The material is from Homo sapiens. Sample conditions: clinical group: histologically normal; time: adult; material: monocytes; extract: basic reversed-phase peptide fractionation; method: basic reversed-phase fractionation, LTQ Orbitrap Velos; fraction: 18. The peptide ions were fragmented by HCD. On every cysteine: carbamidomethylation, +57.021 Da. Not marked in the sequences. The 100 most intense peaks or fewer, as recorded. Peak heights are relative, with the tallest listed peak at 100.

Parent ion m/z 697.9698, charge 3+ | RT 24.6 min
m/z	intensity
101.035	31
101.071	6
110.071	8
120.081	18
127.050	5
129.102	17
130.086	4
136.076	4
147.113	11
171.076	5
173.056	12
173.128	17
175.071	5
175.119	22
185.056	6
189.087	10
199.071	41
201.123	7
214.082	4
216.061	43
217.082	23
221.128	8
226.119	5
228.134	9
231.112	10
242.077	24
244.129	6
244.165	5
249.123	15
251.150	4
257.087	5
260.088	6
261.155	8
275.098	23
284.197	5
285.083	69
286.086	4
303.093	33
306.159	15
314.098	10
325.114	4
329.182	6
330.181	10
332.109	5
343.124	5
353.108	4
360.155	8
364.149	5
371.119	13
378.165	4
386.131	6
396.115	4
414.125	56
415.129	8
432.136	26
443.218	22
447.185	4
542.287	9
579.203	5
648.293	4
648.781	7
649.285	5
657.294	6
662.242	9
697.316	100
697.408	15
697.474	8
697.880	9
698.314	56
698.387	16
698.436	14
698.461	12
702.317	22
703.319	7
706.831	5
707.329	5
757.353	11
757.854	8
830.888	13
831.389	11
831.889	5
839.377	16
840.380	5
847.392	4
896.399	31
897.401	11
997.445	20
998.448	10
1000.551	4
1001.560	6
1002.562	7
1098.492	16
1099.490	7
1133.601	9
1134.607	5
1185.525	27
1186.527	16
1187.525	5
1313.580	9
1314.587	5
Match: [Carbamyl]-GDSEFTVQSTTGHCVHMR 99%
Modified residues: carbamylation on the N-terminus
Molecular formula: C84H130N28O31S2
Calculated mass: 2090.8898 Da
Bond coverage: 17 of 17
Observed mass: 2090.888 Da
Order not shown by the fragments: none
Peak assignments: 175.119 -> y1 +R; 306.159 -> y2 +M; 443.218 -> y3 +H; 542.287 -> y4 +V; 702.317 -> y5 +C; 839.377 -> y6 +H; 896.399 -> y7 +G; 997.445 -> y8 +T; 1098.492 -> y9 +T; 1185.525 -> y10 +S; 1313.580 -> y11 +Q; 657.294 -> y11^2+; 706.831 -> y12^2+ +V; 757.353 -> y13^2+ +T; 830.888 -> y14^2+ +F; 101.035 -> b1 +[Carbamyl]-G; 216.061 -> b2 +D; 303.093 -> b3 +S; 432.136 -> b4 +E; 579.203 -> b5 +F; 648.293 -> y11-H2O^2+; 648.781 -> y11-NH3^2+; 285.083 -> b3-H2O; 414.125 -> b4-H2O; 662.242 -> b6-H2O; 275.098 -> a3; 171.076 -> int ST-H2O; 173.128 -> int TV-CO; 189.087 -> int ST; 199.071 -> int SE-H2O; 201.123 -> int TV; 217.082 -> int SE; 221.128 -> int FT-CO; 228.134 -> int VQ; 231.112 -> int FT-H2O; 249.123 -> int FT; 314.098 -> int DSE-H2O; 329.182 -> int TVQ; 332.109 -> int DSE; 360.155 -> int EFT-H2O; 364.149 -> int SEF; 378.165 -> int EFT; 101.071 -> Imm-Q; 110.071 -> Imm-H; 120.081 -> Imm-F; 286.086 -> b3-H2O 13C; 415.129 -> b4-H2O 13C; 649.285 -> y11-NH3^2+ 13C; 703.319 -> y5 13C; 707.329 -> y12^2+ 13C; 757.854 -> y13^2+ 13C; 831.389 -> y14^2+ 13C; 831.889 -> y14^2+ 13C2; 840.380 -> y6 13C; 897.401 -> y7 13C; 998.448 -> y8 13C; 1099.490 -> y9 13C; 1186.527 -> y10 13C; 1187.525 -> y10 13C2; 1314.587 -> y11 13C